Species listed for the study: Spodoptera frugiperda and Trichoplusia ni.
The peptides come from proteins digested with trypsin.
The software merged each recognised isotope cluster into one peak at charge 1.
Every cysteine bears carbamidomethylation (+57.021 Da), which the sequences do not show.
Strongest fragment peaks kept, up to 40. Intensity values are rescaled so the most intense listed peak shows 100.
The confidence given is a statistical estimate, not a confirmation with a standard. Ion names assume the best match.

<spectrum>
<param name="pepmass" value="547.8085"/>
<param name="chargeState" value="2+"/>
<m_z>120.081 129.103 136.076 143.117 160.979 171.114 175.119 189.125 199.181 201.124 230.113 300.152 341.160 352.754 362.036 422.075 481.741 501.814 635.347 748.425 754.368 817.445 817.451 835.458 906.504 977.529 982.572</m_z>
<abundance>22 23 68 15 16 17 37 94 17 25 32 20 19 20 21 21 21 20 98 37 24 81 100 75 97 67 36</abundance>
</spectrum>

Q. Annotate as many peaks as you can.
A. y2 189.125; b5 635.347; b6 748.425; b7 835.458; b8 906.504; b9 977.529; y2-18 171.114; b7-18 817.445; int(IS) 201.124; int(SAA) 230.113; imm. Y 136.076

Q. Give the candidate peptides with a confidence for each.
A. KYTELISAAV
Certainty: 0.99